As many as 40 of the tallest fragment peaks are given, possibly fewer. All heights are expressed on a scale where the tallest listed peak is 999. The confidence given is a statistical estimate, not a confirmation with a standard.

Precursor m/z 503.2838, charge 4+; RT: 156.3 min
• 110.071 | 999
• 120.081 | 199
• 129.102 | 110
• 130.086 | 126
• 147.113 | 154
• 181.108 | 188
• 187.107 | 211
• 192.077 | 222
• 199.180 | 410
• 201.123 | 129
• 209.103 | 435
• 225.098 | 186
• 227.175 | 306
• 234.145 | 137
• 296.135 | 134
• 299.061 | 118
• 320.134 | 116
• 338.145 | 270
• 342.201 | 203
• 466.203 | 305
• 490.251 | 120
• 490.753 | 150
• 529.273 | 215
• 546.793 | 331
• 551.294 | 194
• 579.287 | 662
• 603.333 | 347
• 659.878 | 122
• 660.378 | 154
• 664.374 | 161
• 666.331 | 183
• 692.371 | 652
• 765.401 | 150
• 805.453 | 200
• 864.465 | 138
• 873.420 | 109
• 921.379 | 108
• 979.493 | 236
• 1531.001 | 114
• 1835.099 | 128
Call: AHEAGILILLDVVHSHASK - 0.99
Modifications: none | Error: +0.1 ppm | Matched intensity: 84% | Bonds covered: 14 of 18 | Protein match: 1,4-alpha-glucan branching enzyme (Bm5528, A0A4E9FA70) | Taxon: Brugia malayi | Residues the ladder does not order: A1-H2, A4-G5, S15-A17
Peak assignments: 110.071 [H immonium], 129.102 [y1-H2O], 130.086 [y1-NH3], 147.113 [y1], 181.108 [a2], 199.180 [int. IL-CO], 209.103 [b2], 225.098 [int. HS], 227.175 [int. IL], 234.145 [y2], 296.135 [int. SHA], 320.134 [b3-H2O], 338.145 [b3], 342.201 [int. LLD], 466.203 [b5], 490.251 [y9(2+)], 529.273 [y5], 546.793 [y10(2+)], 551.294 [a6], 579.287 [b6], 603.333 [y11(2+)], 659.878 [y12(2+)], 660.378 [y12(2+) iso1], 664.374 [a7], 666.331 [y6], 692.371 [b7], 765.401 [y7], 805.453 [b8], 864.465 [y8], 979.493 [y9]

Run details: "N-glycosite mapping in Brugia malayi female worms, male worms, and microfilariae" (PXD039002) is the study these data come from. The specimen is from Brugia malayi. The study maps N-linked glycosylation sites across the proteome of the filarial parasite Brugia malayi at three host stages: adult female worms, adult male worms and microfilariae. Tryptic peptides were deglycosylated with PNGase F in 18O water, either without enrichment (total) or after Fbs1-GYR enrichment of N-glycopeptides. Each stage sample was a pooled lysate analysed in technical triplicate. Sample conditions: material: microfilariae; time: microfilariae; treatment: PNGase F deglycosylation in 18O water; extract: total tryptic peptides (no enrichment). Enzyme used for proteolysis: trypsin. Mass spectrometer: Q Exactive. Fragmentation method: HCD.